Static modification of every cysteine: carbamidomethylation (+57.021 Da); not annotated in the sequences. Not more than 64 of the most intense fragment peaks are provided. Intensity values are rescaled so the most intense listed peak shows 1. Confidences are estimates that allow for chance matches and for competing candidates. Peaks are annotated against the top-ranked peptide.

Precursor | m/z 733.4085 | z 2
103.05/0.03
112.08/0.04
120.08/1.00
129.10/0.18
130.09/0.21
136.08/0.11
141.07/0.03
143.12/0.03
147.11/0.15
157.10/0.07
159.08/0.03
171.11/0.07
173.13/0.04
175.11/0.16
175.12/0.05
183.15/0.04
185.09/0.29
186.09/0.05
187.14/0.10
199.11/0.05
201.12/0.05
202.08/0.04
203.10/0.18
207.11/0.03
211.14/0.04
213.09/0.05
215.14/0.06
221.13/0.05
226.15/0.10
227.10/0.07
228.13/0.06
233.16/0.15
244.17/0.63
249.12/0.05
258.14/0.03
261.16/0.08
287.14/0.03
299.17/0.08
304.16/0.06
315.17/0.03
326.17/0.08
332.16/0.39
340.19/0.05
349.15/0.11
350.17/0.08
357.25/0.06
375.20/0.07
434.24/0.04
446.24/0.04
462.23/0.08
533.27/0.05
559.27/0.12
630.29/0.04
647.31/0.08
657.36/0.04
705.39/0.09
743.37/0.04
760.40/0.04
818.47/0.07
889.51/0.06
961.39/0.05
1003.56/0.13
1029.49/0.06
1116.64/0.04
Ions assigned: 120.08 (imm(F)); 129.10 (y1-H2O); 130.09 (y1-NH3); 147.11 (y1); 173.13 (LS-CO internal); 175.11 (a2); 183.15 (IP-CO internal); 185.09 (b2-H2O); 186.09 (NA internal); 201.12 (LS internal); 202.08 (SN internal); 203.10 (b2); 211.14 (IP internal); 221.13 (TF-CO internal); 226.15 (y2-H2O); 228.13 (LN internal); 233.16 (FL-CO internal); 244.17 (y2); 249.12 (TF internal); 261.16 (FL internal); 299.17 (LNA internal); 315.17 (LSN internal); 332.16 (b3-H2O); 349.15 (SNF internal); 350.17 (b3); 357.25 (y3); 375.20 (FLN internal); 446.24 (FLNA internal); 462.23 (LSNF internal); 705.39 (y6); 818.47 (y7); 889.51 (y8); 1003.56 (y9); 1116.64 (y10)
First choice: TTFLNALSNFIPK [secure]
Molecular formula: C69H108N16O19 | Calculated mass: 1464.7977 Da | Precursor error: +3.3 ppm | Share of listed intensity explained: 75% | Bonds covered: 9 of 12 | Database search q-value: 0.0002 | Precursor neutral mass: 1464.802 Da

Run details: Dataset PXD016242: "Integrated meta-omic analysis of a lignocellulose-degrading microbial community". Cleavage enzyme: trypsin. MS instrument: Q Exactive | fragmentation: HCD.